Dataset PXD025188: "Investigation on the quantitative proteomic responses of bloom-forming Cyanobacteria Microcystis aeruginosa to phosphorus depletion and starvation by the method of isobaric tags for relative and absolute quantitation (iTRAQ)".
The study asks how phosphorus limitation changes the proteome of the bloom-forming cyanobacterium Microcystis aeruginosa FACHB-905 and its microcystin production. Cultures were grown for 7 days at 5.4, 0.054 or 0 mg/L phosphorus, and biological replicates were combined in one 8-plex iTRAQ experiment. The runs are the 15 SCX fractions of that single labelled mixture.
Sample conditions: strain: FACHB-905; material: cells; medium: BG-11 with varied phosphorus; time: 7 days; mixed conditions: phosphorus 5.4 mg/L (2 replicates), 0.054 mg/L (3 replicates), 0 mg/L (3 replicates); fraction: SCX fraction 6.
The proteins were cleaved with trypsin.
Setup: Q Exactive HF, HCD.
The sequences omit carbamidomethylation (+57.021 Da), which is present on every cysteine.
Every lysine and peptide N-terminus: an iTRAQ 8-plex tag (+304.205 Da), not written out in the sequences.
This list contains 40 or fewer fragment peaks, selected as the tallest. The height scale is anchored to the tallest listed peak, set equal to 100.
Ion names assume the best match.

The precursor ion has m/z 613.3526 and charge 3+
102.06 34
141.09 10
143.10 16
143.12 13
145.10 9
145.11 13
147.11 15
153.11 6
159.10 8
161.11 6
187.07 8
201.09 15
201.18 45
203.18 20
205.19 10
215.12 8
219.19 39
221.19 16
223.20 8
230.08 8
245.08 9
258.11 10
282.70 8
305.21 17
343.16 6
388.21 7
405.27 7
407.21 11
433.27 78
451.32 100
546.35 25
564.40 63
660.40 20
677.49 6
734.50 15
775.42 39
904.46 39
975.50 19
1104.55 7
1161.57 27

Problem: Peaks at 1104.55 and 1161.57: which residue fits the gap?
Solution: Gap of 57.02 observed, consistent with residue mass 57.02 for glycine (G).

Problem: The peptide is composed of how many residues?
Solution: 11 residues.

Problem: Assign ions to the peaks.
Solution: 451.32: y(1) +K | 564.40: y(2) +L | 282.70: y(2)²⁺ | 734.50: y(4) +GL | 433.27: b(1) +Q | 546.35: b(2) +L | 660.40: b(3) +N | 775.42: b(4) +D | 904.46: b(5) +E | 975.50: b(6) +A | 1104.55: b(7) +E | 1161.57: b(8) +G | 405.27: a(1) | 187.07: internal-EG | 201.09: internal-EA | 230.08: internal-ND | 245.08: internal-DE | 258.11: internal-AEG | 343.16: internal-LND | 102.06: imm. E | 305.21: tag ion

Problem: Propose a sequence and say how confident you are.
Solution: QLNDEAEGLLK (0.99)

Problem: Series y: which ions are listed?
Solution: y1, y2 and y4.

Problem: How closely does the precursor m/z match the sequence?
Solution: The expected m/z is 613.3542, making the error -2.5 ppm.

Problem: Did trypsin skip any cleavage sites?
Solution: Count: 0.

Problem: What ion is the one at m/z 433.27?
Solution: That peak, m/z 433.27, is b(1): the first residue (Q), charge 1+.